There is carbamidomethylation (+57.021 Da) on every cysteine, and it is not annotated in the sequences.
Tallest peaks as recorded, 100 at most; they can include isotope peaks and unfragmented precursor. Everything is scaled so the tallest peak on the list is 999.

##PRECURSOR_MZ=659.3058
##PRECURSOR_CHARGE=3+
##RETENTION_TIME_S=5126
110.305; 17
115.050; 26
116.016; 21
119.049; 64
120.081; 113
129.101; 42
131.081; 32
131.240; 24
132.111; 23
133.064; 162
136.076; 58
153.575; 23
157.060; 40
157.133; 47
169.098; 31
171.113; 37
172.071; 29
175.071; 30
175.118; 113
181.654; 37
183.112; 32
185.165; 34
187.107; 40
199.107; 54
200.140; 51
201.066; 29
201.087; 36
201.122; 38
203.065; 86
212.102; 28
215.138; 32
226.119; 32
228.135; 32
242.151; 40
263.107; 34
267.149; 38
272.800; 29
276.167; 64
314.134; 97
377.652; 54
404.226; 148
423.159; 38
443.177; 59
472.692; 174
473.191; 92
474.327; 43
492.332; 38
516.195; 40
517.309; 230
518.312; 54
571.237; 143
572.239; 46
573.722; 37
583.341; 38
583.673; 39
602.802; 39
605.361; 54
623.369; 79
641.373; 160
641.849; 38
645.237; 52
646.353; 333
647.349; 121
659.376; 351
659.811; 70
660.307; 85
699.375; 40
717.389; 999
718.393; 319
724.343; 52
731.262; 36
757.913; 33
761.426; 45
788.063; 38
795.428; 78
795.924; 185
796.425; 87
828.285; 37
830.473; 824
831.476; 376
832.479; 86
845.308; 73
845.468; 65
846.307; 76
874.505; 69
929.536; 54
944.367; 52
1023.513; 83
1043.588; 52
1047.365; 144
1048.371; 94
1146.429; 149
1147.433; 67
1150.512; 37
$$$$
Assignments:
175.12	y1 +R
276.17	y2 +T
404.23	y3 +Q
517.31	y4 +L
646.35	y5 +E
717.39	y6 +A
830.47	y7 +L
929.54	y8 +V
1043.59	y9 +N
203.07	b2 +SD
516.20	b5 +PTD
645.24	b6 +E
1047.37	b9 +QCN
1146.43	b10 +V
699.38	y6-H2O
175.07	a2
171.11	internal PT-CO
199.11	internal PT
201.09	internal AE
242.15	internal LQ
314.13	internal DPT
443.18	internal PTDE
571.24	internal PTDEQ
731.26	internal PTDEQC
518.31	y4 isotope
572.24	internal PTDEQ isotope
718.39	y6 isotope
831.48	y7 isotope
832.48	y7 2nd isotope
1048.37	b9 isotope
1147.43	b10 isotope
Call: SDPTDEQCNVLAELQTR, 99%
Theoretical neutral mass: 1974.8953 Da
Precursor error: +0.1 ppm
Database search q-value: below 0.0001
From protein: Phenolphthiocerol/phthiocerol polyketide synthase subunit D (ppsD, P9WQE3)
Position in protein: 1472-1488
Taxon: Mycobacterium tuberculosis
Neutral mass: 1974.896 Da
Order taken from the database: S1-D2, P3-D5, Q7-C8

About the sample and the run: Sample species: Mycobacterium tuberculosis H37Rv. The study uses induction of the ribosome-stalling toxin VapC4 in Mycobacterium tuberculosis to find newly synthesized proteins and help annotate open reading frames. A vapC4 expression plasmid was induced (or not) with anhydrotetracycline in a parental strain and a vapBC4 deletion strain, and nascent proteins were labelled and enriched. The protease used was trypsin. The data come from Orbitrap Eclipse.